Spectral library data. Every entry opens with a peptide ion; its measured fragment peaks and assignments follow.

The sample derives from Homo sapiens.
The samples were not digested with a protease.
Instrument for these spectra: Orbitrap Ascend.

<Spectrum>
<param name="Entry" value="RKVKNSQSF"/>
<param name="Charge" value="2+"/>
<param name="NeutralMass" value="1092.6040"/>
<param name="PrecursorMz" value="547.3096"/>
<mz_values>512.3671 538.3049 626.4108 713.4423 806.4611 824.4758 841.5012 911.5084 928.5204 946.5474 1058.5742 1076.5881 1093.6116</mz_values>
<intensity_values>1 3 1 1 1 2 7 2 9 3 2 10 100</intensity_values>
<ann>"b4" "prec-H2O^2" "b5" "b6" "" "b7-NH3" "b7" "b8-NH3" "" "" "" "" "prec"</ann>
</Spectrum>
Probability correct: 99%